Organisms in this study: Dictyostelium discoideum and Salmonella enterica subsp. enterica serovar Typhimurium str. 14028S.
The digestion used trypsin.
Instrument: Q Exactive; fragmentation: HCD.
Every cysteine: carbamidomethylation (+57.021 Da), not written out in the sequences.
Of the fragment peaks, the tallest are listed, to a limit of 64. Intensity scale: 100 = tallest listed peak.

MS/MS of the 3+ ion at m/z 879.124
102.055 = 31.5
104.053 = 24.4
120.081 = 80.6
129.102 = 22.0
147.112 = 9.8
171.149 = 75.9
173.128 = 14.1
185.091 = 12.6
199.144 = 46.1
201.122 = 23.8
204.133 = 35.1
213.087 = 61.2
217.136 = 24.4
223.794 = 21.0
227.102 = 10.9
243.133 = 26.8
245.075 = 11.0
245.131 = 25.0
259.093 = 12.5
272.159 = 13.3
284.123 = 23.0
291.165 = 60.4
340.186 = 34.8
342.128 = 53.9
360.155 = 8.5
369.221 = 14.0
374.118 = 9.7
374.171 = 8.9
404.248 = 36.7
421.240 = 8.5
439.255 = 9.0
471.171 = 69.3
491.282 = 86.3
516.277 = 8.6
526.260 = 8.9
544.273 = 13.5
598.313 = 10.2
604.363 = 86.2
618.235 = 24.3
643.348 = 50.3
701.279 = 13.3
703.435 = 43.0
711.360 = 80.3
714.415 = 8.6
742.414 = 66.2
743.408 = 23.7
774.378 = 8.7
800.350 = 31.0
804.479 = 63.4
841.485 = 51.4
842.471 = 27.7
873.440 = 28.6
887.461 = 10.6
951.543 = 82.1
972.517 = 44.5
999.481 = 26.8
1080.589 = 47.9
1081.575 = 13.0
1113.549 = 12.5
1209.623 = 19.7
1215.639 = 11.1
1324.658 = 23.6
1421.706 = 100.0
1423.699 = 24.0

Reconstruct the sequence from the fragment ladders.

Precursor (3+) at m/z 879.124: neutral mass 2634.350 Da.

y-ion series, C-terminus onward, starting at 19.018 (water plus a proton):
y1 147.112: +128.094 = K
y2 204.133: +57.021 = G
y3 291.165: +87.032 = S
y4 404.248: +113.083 = L/I
y5 491.282: +87.034 = S
y6 604.363: +113.081 = L/I
y7 703.435: +99.072 = V
y8 804.479: +101.044 = T
y9 951.543: +147.064 = F
y10 1080.589: +129.046 = E
y11 1209.623: +129.034 = E
y12 1324.658: +115.035 = D
y13 1421.706: +97.048 = P
Gap from the last y ion to MH+: 1213.65 = a gap that this step does not resolve

b ladder, read from the N-terminal end, beginning with a proton (1.007):
b2 199.144: +198.137 = a gap consistent with V + V
b ion 742.414: +543.270 = a gap that this step does not resolve
b ion 841.485: +99.071 = V
b ion 972.517: +131.032 = M

Between the cleavages of b 972.517 and y 1421.706, by the precursor mass: 242.14 = a mass that would fit E + L/I, or K + N

From these steps alone: [gap 198.137][gap 543.270]VM[gap 242.14]PDEEFTVLSLSGK. I and L are not distinguished.

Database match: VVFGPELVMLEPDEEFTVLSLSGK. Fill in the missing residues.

VV weighs 198.137, for the gap of 198.137.
FGPEL weighs 543.269, for the gap of 543.270.
LE weighs 242.127, for the gap of 242.14.
The peptide's calculated mass is 2634.350 Da.

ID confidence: high
Identified fragments: 147.11 y1, 204.13 y2, 291.17 y3, 404.25 y4, 491.28 y5, 604.36 y6, 703.44 y7, 804.48 y8, 951.54 y9, 1080.59 y10, 1209.62 y11, 1324.66 y12, 1421.71 y13, 711.36 y13²⁺, 199.14 b2, 742.41 b7, 841.49 b8, 972.52 b9, 129.10 y1-H2O, 171.15 a2, 714.42 a7, 873.44 precursor-NH3³⁺, 173.13 TV-CO internal, 185.09 PD-CO internal, 201.12 TV internal, 213.09 PD internal, 217.14 ML-CO internal, 227.10 PE internal, 243.13 EL internal, 245.08 DE internal, 245.13 ML internal, 259.09 EE internal, 284.12 GPE internal, 340.19 PEL internal, 342.13 EPD internal, 374.12 DEE internal, 374.17 MLE internal, 439.26 PELV internal, 471.17 EPDE internal, 618.24 PDEEF internal, 102.06 imm E, 104.05 imm M, 120.08 imm F